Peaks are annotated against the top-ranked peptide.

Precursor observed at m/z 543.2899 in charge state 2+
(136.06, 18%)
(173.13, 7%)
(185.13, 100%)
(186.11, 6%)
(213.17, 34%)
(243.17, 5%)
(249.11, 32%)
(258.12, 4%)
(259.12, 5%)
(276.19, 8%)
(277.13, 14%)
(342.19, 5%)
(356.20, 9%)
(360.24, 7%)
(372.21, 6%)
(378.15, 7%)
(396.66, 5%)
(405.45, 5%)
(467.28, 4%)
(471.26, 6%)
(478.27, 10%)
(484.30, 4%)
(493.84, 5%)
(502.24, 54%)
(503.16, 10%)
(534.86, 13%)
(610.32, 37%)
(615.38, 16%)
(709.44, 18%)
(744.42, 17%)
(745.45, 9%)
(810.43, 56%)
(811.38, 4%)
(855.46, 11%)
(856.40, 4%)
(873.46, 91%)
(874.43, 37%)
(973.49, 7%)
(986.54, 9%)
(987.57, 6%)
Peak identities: 276.19 y2 +EK, 502.24 y4 +PE, 615.38 y5 +L, 744.42 y6 +E, 873.46 y7 +E, 986.54 y8 +I, 493.84 y8++, 213.17 b2 +VI, 342.19 b3 +E, 471.26 b4 +E, 810.43 b7 +LPE, 258.12 y2-H2O, 259.12 y2-NH3, 484.30 y4-H2O, 855.46 y7-H2O, 185.13 a2, 503.16 y4 13C, 745.45 y6 13C, 811.38 b7 13C, 874.43 y7 13C, 987.57 y8 13C
Plausible peptides:
1) VIEELPEEK, firm, 99%
Mods: none; Elemental formula: C48H80N10O18; Matched intensity: 69%; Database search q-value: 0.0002; Protein match: FAD dependent oxidoreductase (Ccel_1203, B8I0I5); Protein positions: 74-82; Organism: Ruminiclostridium cellulolyticum; Residues the ladder does not order: P6-E7, E8-K9

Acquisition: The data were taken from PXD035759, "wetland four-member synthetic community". The sample: organism: Ruminiclostridium cellulolyticum + Desulfovibrio vulgaris + Methanospirillum hungatei + Methanosaeta concilii; strain: H10 + Hildenborough + JF-1 + GP6; material: cells (quad-culture cell pellet); medium: modified VM medium with 10 g/L cellulose. Protein cleavage by trypsin. The instrument was LTQ Orbitrap Elite, and the fragmentation method was HCD. The fragment scans are low resolution (about ±0.5 m/z).